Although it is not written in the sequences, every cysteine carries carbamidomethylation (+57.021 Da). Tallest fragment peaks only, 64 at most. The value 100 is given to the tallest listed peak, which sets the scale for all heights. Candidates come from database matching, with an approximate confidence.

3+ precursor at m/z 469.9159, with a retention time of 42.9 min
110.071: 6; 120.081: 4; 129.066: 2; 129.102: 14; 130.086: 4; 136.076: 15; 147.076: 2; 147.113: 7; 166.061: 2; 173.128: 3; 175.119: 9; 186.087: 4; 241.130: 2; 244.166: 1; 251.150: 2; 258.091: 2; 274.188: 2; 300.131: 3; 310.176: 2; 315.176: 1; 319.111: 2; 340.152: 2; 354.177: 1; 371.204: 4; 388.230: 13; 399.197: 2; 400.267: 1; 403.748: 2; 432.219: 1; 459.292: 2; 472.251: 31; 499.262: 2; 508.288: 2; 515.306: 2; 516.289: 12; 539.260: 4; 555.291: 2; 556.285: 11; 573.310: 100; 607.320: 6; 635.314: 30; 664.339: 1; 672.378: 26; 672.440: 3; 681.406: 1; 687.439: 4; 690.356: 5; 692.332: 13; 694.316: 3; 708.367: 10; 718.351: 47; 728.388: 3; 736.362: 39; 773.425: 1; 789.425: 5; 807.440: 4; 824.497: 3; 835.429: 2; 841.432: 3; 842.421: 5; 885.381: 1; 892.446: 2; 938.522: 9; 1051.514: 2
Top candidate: TRVDYTVGQNVR
How sure: very strong, 99%
Formula: C59H98N20O20 | Precursor mass error: -0.5 ppm | Intensity explained: 74% | Backbone bonds with an ion: 9 of 11 | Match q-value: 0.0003 | Residues the ladder does not order: T1-V3
Annotated peaks:
110.071: 6 (none); 120.081: 4 (none); 129.066: 2 (none); 129.102: 14 (none); 130.086: 4 (none); 136.076: 15 (imm(Y)); 147.076: 2 (none); 147.113: 7 (none); 166.061: 2 (none); 173.128: 3 (none); 175.119: 9 (y1); 186.087: 4 (internal GQ); 241.130: 2 (b2-17); 244.166: 1 (none); 251.150: 2 (none); 258.091: 2 (none); 274.188: 2 (y2); 300.131: 3 (internal GQN); 310.176: 2 (none); 315.176: 1 (none); 319.111: 2 (none); 340.152: 2 (none); 354.177: 1 (none); 371.204: 4 (y3-17); 388.230: 13 (y3); 399.197: 2 (internal VGQN); 400.267: 1 (none); 403.748: 2 (none); 432.219: 1 (none); 459.292: 2 (none); 472.251: 31 (b4); 499.262: 2 (y4-17); 508.288: 2 (none); 515.306: 2 (none); 516.289: 12 (y4); 539.260: 4 (none); 555.291: 2 (none); 556.285: 11 (y5-17); 573.310: 100 (y5); 607.320: 6 (a5); 635.314: 30 (b5); 664.339: 1 (none); 672.378: 26 (y6); 672.440: 3 (none); 681.406: 1 (none); 687.439: 4 (none); 690.356: 5 (none); 692.332: 13 (none); 694.316: 3 (none); 708.367: 10 (a6); 718.351: 47 (b6-18); 728.388: 3 (none); 736.362: 39 (b6); 773.425: 1 (y7); 789.425: 5 (none); 807.440: 4 (a7); 824.497: 3 (none); 835.429: 2 (b7); 841.432: 3 (none); 842.421: 5 (none); 885.381: 1 (none); 892.446: 2 (b8); 938.522: 9 (none); 1051.514: 2 (y9)

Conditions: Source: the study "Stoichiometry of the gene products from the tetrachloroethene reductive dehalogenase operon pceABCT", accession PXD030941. The proteins had been digested by trypsin. Spectra from Orbitrap Exploris 480.